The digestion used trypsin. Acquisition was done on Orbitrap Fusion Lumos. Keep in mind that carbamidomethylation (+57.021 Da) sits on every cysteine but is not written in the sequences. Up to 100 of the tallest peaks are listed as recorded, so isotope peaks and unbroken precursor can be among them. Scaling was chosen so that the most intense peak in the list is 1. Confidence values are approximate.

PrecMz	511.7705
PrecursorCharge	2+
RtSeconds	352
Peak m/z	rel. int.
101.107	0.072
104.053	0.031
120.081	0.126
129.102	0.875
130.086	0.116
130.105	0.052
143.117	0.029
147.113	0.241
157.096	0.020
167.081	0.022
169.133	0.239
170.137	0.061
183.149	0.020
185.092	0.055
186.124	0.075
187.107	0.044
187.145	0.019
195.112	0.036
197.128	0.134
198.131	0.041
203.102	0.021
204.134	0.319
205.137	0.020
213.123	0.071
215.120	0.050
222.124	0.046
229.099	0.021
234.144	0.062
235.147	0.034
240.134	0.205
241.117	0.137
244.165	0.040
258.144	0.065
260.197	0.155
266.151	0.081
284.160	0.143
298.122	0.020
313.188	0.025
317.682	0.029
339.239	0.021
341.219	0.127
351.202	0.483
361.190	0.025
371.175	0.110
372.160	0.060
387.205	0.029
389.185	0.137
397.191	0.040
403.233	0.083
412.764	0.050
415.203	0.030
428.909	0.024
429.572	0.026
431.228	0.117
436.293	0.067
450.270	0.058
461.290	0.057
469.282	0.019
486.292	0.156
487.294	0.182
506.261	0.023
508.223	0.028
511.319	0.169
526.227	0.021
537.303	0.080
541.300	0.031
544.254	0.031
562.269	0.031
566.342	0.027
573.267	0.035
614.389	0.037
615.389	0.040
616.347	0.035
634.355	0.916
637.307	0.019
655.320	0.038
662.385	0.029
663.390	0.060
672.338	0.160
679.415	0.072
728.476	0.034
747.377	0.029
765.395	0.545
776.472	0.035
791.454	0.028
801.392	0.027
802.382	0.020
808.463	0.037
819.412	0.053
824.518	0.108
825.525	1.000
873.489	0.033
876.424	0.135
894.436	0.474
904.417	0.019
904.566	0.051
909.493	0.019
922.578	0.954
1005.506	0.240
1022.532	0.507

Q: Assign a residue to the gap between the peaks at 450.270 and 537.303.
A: The interval measures 87.033 and matches serine (S), residue mass 87.032.

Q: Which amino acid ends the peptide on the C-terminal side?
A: It is lysine (K).

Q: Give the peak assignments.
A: y1 +K (147.113); y2 +G (204.134); y3 +F (351.202); y4 +V (450.270); y5 +S (537.303); y6 +P (634.355); y6^2 (317.682); y7 +M (765.395); y8 +E (894.436); b2 +KE (258.144); b3 +M (389.185); b5 +PS (573.267); b6 +V (672.338); b7 +F (819.412); b8 +G (876.424); y1-18 (129.102); y1-17 (130.086); y2-18 (186.124); y2-17 (187.107); y6-18 (616.347); b2-18 (240.134); b2-17 (241.117); b3-18 (371.175); b3-17 (372.160); b7-18 (801.392); b7-17 (802.382); a1 (101.107); a3 (361.190); p (1022.532); int PS-28 (157.096); int PS-18 (167.081); int PS (185.092); int MP (229.099); int PSV-18 (266.151); int PSV (284.160); int MPSV (415.203); int PSVF (431.228); imm(M) (104.053); imm(F) (120.081); y1-18 isotope (130.105); y2 isotope (205.137)

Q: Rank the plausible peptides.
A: KEMPSVFGK
Estimated probability: 99%

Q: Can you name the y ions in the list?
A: y1, y2, y3, y4, y5, y6, y7 and y8.

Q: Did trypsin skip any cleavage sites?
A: 1, C-terminal to K1.